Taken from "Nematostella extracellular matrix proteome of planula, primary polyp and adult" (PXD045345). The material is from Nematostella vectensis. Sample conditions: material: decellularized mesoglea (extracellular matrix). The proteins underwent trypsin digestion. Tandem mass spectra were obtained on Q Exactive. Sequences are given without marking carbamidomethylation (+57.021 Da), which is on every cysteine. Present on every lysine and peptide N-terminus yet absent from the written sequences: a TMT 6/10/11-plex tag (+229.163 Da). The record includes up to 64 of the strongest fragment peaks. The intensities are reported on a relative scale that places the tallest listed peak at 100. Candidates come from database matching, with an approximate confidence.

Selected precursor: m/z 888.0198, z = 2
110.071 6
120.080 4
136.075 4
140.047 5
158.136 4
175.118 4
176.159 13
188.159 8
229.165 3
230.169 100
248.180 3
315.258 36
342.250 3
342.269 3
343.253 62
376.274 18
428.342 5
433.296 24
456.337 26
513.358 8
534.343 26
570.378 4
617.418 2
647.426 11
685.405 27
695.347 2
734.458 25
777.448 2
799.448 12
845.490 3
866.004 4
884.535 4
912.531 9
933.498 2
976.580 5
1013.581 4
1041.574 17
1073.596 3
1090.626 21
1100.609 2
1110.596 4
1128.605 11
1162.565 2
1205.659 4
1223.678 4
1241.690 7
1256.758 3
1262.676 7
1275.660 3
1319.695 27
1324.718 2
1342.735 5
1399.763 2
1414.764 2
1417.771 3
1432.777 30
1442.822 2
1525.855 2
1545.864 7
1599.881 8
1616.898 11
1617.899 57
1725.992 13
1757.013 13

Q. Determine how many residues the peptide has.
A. Residue count: 13.

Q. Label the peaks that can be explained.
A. [(230.169, "tag ion"), (315.258, "a1"), (343.253, "b1"), (376.274, "y1"), (428.342, "a2"), (433.296, "y2"), (456.337, "b2"), (513.358, "b3"), (534.343, "y3"), (570.378, "b4"), (647.426, "y4"), (685.405, "b5"), (734.458, "y5"), (799.448, "b6"), (845.490, "y6-H2O"), (884.535, "a7"), (912.531, "b7"), (976.580, "y7"), (1013.581, "a8"), (1041.574, "b8"), (1073.596, "y8-NH3"), (1090.626, "y8"), (1100.609, "a9"), (1110.596, "b9-H2O"), (1128.605, "b9"), (1205.659, "y9"), (1223.678, "b10-H2O"), (1241.690, "b10"), (1262.676, "y10"), (1319.695, "y11"), (1324.718, "b11-H2O"), (1342.735, "b11"), (1399.763, "b12"), (1414.764, "y12-H2O"), (1432.777, "y12")]

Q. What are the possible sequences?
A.
- IIGGDNLESLTGK	99%

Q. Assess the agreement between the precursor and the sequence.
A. Since the calculated m/z is 888.0194, the error works out to +0.5 ppm.